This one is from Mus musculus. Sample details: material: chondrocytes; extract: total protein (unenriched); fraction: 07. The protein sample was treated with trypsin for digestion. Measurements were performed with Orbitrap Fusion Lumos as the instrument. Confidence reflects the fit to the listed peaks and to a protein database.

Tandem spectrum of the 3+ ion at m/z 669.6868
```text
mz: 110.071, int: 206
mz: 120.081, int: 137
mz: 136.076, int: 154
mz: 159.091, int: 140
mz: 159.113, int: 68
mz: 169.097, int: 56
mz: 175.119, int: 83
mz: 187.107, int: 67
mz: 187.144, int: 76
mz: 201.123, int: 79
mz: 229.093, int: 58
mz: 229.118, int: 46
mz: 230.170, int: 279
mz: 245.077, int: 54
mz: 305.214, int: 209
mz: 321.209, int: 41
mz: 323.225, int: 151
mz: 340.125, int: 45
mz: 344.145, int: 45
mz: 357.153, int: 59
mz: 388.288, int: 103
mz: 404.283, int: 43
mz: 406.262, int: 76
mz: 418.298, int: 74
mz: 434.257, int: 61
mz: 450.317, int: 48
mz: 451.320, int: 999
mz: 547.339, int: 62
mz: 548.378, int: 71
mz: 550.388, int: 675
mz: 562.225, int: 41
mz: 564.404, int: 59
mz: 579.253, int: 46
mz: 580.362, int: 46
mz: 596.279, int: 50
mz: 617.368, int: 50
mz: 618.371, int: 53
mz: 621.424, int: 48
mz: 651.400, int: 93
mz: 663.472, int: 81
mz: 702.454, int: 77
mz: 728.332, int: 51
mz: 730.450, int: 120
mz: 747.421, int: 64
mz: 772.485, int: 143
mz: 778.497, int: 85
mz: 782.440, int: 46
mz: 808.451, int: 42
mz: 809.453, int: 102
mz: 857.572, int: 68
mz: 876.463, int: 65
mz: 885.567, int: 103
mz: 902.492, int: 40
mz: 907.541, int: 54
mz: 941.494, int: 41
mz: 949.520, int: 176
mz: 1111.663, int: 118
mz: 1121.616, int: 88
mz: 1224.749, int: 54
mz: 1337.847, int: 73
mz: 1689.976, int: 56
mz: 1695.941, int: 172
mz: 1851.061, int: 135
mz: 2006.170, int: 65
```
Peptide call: NNQGTVNWSVEDIVK(tmtpro)
Probability: 99%
Other possibilities: nothing close
Formula: C81[13C]7H140N22[15N]2O29 | Error: -0.4 ppm | Source protein: Importin subunit alpha-1 (Kpna2, P52293) | Taxon: Mus musculus | Precursor neutral mass: 2006.039 Da | Stretches of unproven order: G4-N7, W8-V10
Fragment matches:
immonium W 159.09
b2+ 229.09
tag ion 305.21
b3-NH3+ 340.13
internal-VED 344.15
b3+ 357.15
y1+ 451.32
y2+ 550.39
b6-H2O+ 596.28
y3+ 663.47
b7+ 728.33
y4+ 778.50
y5+ 907.54